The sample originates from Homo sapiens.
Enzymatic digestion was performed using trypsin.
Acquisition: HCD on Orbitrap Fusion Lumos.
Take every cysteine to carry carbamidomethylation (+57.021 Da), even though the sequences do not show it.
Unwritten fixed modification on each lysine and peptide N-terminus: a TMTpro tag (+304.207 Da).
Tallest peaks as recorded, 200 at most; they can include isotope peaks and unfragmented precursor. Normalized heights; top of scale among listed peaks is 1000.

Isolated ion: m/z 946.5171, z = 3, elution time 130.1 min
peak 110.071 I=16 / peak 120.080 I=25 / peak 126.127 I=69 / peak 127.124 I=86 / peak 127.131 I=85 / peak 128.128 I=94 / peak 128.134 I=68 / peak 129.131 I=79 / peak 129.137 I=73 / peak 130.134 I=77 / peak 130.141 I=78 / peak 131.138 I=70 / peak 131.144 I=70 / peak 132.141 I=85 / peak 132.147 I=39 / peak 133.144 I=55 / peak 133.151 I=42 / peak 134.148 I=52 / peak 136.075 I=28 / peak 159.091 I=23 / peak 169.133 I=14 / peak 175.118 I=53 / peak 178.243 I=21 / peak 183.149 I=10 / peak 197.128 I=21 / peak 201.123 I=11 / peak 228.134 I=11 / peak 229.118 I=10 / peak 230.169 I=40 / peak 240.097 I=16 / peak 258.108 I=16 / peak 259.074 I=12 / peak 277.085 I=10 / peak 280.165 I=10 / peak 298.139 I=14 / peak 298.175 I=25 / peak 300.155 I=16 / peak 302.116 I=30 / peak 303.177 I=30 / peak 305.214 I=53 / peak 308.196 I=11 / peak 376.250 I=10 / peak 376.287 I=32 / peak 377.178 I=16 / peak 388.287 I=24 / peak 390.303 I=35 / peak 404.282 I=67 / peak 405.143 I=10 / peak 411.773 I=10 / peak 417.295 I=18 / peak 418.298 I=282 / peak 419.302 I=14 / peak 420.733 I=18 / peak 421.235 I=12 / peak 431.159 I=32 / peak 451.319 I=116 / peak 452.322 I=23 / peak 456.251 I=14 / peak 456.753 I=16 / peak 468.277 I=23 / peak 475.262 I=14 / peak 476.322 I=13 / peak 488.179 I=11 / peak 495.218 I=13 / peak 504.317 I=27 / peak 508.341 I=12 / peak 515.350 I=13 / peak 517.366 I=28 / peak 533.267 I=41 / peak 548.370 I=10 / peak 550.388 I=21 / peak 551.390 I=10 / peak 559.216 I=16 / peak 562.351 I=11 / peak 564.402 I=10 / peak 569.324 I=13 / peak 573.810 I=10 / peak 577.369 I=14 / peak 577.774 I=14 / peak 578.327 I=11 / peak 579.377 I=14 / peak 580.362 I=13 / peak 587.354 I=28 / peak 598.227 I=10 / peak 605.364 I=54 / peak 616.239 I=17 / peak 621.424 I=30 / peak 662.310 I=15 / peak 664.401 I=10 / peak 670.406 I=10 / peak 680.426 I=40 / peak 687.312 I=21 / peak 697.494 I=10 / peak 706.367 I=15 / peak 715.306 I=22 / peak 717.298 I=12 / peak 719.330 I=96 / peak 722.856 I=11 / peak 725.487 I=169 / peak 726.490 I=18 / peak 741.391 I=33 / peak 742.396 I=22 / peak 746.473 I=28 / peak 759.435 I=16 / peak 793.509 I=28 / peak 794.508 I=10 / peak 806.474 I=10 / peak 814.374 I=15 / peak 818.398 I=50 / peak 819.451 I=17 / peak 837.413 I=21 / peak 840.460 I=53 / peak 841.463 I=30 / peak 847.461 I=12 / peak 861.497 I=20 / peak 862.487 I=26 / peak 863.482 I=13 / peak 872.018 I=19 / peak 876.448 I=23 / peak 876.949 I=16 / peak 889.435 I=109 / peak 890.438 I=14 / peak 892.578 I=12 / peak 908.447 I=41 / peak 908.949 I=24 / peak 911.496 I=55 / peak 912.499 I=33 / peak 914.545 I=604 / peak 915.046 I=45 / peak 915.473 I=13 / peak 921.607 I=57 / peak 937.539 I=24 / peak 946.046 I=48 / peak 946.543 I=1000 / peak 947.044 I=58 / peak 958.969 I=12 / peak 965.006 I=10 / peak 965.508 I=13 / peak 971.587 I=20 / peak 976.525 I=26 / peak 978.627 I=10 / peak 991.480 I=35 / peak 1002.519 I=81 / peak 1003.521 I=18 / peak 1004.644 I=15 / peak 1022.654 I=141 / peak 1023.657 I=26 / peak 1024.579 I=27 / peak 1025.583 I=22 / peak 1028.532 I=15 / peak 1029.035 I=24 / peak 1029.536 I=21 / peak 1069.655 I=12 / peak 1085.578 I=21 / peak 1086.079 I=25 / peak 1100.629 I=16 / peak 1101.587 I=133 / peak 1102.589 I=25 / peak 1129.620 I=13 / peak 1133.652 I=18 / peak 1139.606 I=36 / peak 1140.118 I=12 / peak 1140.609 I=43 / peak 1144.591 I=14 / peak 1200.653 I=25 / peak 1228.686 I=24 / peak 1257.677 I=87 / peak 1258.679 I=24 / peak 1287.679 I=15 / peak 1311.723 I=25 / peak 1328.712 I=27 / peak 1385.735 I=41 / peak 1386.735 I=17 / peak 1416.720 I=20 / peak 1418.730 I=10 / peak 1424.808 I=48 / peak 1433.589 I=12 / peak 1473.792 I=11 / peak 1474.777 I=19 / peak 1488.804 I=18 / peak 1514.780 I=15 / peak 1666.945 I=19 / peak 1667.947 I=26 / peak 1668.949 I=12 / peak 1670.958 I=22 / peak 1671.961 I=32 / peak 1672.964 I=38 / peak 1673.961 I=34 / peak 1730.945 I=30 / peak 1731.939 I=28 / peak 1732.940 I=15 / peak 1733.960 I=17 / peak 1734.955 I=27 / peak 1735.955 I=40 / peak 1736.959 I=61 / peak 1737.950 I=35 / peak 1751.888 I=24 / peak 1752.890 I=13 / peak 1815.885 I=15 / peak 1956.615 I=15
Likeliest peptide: LPPLPVTPGM[+15.9949]EGAGVVIAVGEGVSDR - 99%
Modifications: oxidation on M10
Calculated monoisotopic mass: 2836.5329 Da
Share of listed intensity explained: 44%
Bond coverage: 19 of 25
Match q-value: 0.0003
Protein match: Synaptic vesicle membrane protein VAT-1 homolog (VAT1, Q99536)
Taxon: Homo sapiens
Neutral mass: 2836.529 Da
Order taken from the database: P3-L4, P5-V6, P8-M10, G22-V23, S24-D25
Fragment matches: 175.118 -> y1 | 377.178 -> y3 | 533.267 -> y5 | 662.310 -> y6 | 719.330 -> y7 | 818.398 -> y8 | 889.435 -> y9 | 1002.519 -> y10 | 1101.587 -> y11 | 1200.653 -> y12 | 1257.677 -> y13 | 1328.712 -> y14 | 1385.735 -> y15 | 1514.780 -> y16 | 1815.885 -> y19 | 908.447 -> y19^2+ | 958.969 -> y20^2+ | 418.298 -> b1 | 515.350 -> b2 | 725.487 -> b4 | 921.607 -> b6 | 1022.654 -> b7 | 1736.959 -> b15 | 1751.888 -> y19-CH4SO | 876.448 -> y19-CH4SO^2+ | 1004.644 -> b7-H2O | 1672.964 -> b15-CH4SO | 390.303 -> a1 | 697.494 -> a4 | 228.134 -> internal AGV | 240.097 -> internal EGA-H2O | 258.108 -> internal EGA | 280.165 -> internal PVT-H2O | 298.175 -> internal PVT | 302.116 -> internal PGM[+15.9949] | 308.196 -> internal PPL | 405.143 -> internal M[+15.9949]EGA | 431.159 -> internal PGM[+15.9949]E | 488.179 -> internal PGM[+15.9949]EG | 504.317 -> internal PPLPV | 559.216 -> internal PGM[+15.9949]EGA | 605.364 -> internal PPLPVT | 305.214 -> whole tag | 126.127 -> reporter ion | 127.124 -> reporter ion | 127.131 -> reporter ion | 128.128 -> reporter ion | 128.134 -> reporter ion | 129.131 -> reporter ion | 129.137 -> reporter ion | 130.134 -> reporter ion | 130.141 -> reporter ion | 131.138 -> reporter ion | 131.144 -> reporter ion | 132.141 -> reporter ion | 132.147 -> reporter ion | 133.144 -> reporter ion | 133.151 -> reporter ion | 134.148 -> reporter ion | 419.302 -> b1 13C | 726.490 -> b4 13C | 876.949 -> y19-CH4SO^2+ 13C | 890.438 -> y9 13C | 908.949 -> y19^2+ 13C | 1003.521 -> y10 13C | 1023.657 -> b7 13C | 1102.589 -> y11 13C | 1258.679 -> y13 13C | 1386.735 -> y15 13C | 1673.961 -> b15-CH4SO 13C | 1737.950 -> b15 13C | 1752.890 -> y19-CH4SO 13C